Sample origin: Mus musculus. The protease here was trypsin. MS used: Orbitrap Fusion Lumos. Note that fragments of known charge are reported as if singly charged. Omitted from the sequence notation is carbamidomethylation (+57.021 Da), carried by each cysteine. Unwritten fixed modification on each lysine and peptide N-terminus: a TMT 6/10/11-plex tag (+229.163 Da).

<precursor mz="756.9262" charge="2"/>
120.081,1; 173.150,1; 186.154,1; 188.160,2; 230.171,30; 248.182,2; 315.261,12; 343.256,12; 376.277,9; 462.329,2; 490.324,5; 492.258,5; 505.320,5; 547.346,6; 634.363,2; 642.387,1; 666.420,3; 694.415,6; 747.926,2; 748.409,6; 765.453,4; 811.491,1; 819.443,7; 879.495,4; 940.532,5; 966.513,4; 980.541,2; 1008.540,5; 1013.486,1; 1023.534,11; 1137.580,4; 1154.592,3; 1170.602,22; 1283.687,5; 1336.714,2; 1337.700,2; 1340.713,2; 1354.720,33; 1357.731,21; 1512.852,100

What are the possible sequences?
  IFGFANEEK [99%]

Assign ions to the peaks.
376.277 y1 | 505.320 y2 | 634.363 y3 | 748.409 y4 | 819.443 y5 | 966.513 y6 | 1023.534 y7 | 1170.602 y8 | 343.256 b1 | 490.324 b2 | 547.346 b3 | 694.415 b4 | 765.453 b5 | 879.495 b6 | 1008.540 b7 | 1137.580 b8 | 315.261 a1 | 462.329 a2 | 666.420 a4 | 980.541 a7 | 747.926 precursor-H2O++ | 1512.852 precursor | 120.081 immonium F | 230.171 intact tag

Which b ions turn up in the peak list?
b1, b2, b3, b4, b5, b6, b7 and b8.